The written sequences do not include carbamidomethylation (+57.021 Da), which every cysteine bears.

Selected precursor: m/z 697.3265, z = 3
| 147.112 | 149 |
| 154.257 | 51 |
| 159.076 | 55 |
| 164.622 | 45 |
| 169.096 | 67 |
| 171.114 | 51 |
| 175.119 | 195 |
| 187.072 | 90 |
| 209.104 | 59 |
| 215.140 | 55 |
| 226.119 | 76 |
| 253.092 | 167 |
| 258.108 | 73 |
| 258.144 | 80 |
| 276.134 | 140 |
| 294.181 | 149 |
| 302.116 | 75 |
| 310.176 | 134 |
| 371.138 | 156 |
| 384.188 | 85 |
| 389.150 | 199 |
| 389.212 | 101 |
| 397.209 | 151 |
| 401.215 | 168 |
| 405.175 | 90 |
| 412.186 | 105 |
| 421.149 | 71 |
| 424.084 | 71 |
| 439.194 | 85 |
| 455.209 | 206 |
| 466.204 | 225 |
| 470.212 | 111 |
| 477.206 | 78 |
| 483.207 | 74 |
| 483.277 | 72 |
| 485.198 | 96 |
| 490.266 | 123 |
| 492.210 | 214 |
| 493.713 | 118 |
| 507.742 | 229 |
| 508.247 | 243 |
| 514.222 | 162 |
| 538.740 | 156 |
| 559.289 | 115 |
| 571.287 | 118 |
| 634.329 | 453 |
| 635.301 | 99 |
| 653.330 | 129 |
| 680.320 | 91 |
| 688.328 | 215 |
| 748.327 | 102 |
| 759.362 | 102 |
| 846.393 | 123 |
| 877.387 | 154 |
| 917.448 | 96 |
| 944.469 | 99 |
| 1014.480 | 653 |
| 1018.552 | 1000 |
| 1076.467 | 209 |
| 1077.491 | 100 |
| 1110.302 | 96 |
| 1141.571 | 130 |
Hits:
- HAAGEPAGGEQAPASAESAPER - high, 99%
PTMs: none; Precursor error: +5.5 ppm; Matched intensity: 38%; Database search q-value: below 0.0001; Species: Mus musculus; Precursor neutral mass: 2088.958 Da; Stretches of unproven order: H1-A2, A3-E5, P6-G9, Q11-A12, S18-A19, P20-E21
Fragment ions: 175.12 is y(1), 209.10 is b(2), 226.12 is internal PAG, 258.11 is internal AGE, 384.19 is y(3)-NH3, 401.22 is y(3), 412.19 is internal PAGGE, 439.19 is b(10)^2, 466.20 is b(5), 507.74 is y(10)^2, 508.25 is y(10)^2 M+1, 538.74 is b(12)^2, 559.29 is y(5), 688.33 is y(6), 748.33 is b(9), 759.36 is y(7), 846.39 is y(8), 877.39 is b(10), 917.45 is y(9), 1014.48 is y(10), 1076.47 is b(12)

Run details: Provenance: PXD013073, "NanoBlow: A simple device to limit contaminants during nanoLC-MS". The sample material stems from Mus musculus. Recorded for this sample: material: brain tryptic digest; dose: 100 ng peptide injected. The protease used was trypsin. MS instrument: Q Exactive | fragmentation: HCD.